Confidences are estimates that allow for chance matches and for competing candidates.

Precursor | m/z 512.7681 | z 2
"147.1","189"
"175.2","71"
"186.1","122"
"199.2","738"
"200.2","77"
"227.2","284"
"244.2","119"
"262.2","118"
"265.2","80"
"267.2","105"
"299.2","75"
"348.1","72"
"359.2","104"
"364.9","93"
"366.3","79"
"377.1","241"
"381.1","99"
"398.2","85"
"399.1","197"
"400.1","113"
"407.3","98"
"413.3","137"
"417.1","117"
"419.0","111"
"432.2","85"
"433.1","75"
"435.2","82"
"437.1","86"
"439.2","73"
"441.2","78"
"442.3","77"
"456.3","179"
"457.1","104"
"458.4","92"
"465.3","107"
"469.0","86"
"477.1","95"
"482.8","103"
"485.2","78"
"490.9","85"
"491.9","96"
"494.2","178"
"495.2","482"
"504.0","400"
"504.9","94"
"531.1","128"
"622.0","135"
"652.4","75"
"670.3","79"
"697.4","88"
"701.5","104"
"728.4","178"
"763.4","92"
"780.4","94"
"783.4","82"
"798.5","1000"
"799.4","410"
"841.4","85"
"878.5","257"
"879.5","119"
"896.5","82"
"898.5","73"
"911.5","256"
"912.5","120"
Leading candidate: LLTDQAVDK, carrying a sodium ion in place of a proton (+21.982 Da) at an undetermined site
Match confidence: 90%
Ions assigned:
"147.1","189" "y1"
"175.2","71" "unassigned"
"186.1","122" "unassigned"
"199.2","738" "a2"
"200.2","77" "unassigned"
"227.2","284" "b2"
"244.2","119" "y2-H2O"
"262.2","118" "y2"
"265.2","80" "unassigned"
"267.2","105" "unassigned"
"299.2","75" "unassigned"
"348.1","72" "unassigned"
"359.2","104" "unassigned"
"364.9","93" "unassigned"
"366.3","79" "unassigned"
"377.1","241" "unassigned"
"381.1","99" "unassigned"
"398.2","85" "unassigned"
"399.1","197" "unassigned"
"400.1","113" "unassigned"
"407.3","98" "unassigned"
"413.3","137" "unassigned"
"417.1","117" "unassigned"
"419.0","111" "unassigned"
"432.2","85" "y4"
"433.1","75" "unassigned"
"435.2","82" "unassigned"
"437.1","86" "unassigned"
"439.2","73" "unassigned"
"441.2","78" "unassigned"
"442.3","77" "unassigned"
"456.3","179" "y8 2+"
"457.1","104" "unassigned"
"458.4","92" "unassigned"
"465.3","107" "b4"
"469.0","86" "unassigned"
"477.1","95" "unassigned"
"482.8","103" "unassigned"
"485.2","78" "unassigned"
"490.9","85" "unassigned"
"491.9","96" "unassigned"
"494.2","178" "unassigned"
"495.2","482" "unassigned"
"504.0","400" "prec-H2O 2+"
"504.9","94" "unassigned"
"531.1","128" "unassigned"
"622.0","135" "unassigned"
"652.4","75" "unassigned"
"670.3","79" "unassigned"
"697.4","88" "y6"
"701.5","104" "unassigned"
"728.4","178" "unassigned"
"763.4","92" "b7"
"780.4","94" "y7-H2O"
"783.4","82" "unassigned"
"798.5","1000" "y7"
"799.4","410" "y7 iso1"
"841.4","85" "unassigned"
"878.5","257" "b8"
"879.5","119" "b8 iso1"
"896.5","82" "unassigned"
"898.5","73" "unassigned"
"911.5","256" "y8"
"912.5","120" "y8 iso1"

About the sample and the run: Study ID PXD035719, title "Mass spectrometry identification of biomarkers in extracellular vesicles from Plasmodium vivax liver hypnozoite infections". Protein digestion was performed with trypsin. Which instrument and fragmentation? Orbitrap Fusion Lumos and HCD. The fragment scans are low resolution (about ±0.5 m/z).